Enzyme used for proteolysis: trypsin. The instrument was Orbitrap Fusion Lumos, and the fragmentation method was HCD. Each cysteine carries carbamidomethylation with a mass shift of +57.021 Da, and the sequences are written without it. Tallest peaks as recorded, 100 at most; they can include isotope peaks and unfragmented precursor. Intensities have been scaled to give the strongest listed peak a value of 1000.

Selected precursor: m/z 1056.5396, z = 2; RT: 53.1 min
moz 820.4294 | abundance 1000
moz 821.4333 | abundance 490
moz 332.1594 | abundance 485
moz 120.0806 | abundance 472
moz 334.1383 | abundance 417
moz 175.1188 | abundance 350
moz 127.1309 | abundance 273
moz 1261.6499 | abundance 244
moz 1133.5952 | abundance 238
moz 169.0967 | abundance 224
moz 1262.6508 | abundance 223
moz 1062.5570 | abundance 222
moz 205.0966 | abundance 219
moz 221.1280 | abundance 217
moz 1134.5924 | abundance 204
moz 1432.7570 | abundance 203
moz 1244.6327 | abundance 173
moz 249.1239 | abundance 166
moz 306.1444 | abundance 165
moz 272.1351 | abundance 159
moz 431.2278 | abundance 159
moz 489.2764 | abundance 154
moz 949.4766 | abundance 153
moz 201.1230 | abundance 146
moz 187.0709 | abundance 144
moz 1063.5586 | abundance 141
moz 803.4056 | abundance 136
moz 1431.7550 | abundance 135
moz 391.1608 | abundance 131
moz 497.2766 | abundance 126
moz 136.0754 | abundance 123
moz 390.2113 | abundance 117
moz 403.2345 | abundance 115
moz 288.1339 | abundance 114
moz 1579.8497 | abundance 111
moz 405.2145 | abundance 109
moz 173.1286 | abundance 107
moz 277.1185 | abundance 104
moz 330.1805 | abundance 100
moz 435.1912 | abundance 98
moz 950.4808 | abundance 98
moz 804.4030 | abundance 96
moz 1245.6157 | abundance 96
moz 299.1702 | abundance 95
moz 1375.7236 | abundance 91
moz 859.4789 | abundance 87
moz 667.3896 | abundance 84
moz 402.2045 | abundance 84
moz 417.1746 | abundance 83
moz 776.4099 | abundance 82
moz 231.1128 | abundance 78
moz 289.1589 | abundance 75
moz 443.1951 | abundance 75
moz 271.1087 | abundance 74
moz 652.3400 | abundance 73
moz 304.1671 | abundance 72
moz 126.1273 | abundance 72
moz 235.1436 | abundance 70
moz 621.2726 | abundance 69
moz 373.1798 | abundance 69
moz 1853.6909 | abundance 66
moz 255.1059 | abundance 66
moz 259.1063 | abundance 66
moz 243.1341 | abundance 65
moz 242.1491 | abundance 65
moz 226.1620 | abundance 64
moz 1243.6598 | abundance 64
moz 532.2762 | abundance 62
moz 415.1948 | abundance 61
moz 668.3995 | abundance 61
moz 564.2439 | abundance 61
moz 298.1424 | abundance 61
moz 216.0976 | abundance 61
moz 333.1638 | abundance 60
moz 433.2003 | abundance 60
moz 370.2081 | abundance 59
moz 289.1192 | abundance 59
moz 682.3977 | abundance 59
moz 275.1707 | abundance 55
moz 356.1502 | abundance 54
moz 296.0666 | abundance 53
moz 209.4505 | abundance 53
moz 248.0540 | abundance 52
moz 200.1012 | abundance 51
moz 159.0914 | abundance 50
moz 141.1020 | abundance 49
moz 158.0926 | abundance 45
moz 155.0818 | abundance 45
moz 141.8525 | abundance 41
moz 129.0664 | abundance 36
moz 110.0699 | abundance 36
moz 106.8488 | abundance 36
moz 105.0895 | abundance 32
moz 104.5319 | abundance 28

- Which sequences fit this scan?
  {"VTFGEFGIQALEPAYVTNR": "secure, 99%"}

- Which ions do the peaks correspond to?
  175.1188 y1, 289.1589 y2, 390.2113 y3, 489.2764 y4, 652.3400 y5, 820.4294 y7, 949.4766 y8, 1062.5570 y9, 1133.5952 y10, 1261.6499 y11, 1431.7550 y13, 201.1230 b2, 405.2145 b4, 158.0926 y1-NH3, 272.1351 y2-NH3, 373.1798 y3-NH3, 803.4056 y7-NH3, 1244.6327 y11-NH3, 330.1805 b3-H2O, 173.1286 a2, 141.1020 PA-CO internal, 169.0967 PA internal, 187.0709 GE internal, 200.1012 QA internal, 205.0966 FG internal, 216.0976 TN internal, 221.1280 TF-CO internal, 231.1128 TF-H2O internal, 242.1491 IQ internal, 243.1341 LE internal, 249.1239 TF internal, 259.1063 EF-H2O internal, 277.1185 EF internal, 288.1339 TFG-H2O internal, 299.1702 GIQ internal, 306.1444 TFG internal, 332.1594 PAY internal, 334.1383 FGE internal, 370.2081 GIQA internal, 391.1608 GEFG internal, 431.2278 PAYV internal, 532.2762 PAYVT internal, 120.0806 immonium F, 136.0754 immonium Y, 333.1638 PAY internal isotope, 804.4030 y7-NH3 isotope, 821.4333 y7 isotope, 950.4808 y8 isotope, 1063.5586 y9 isotope, 1134.5924 y10 isotope, 1262.6508 y11 isotope, 1432.7570 y13 isotope

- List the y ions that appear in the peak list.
  y1, y2, y3, y4, y5, y7, y8, y9, y10, y11 and y13.

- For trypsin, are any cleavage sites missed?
  Missed sites: 0.

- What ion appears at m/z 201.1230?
  Identity of m/z 201.1230: b2 - the first 2 residues (VT), charge 1+.

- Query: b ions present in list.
  b2 and b4.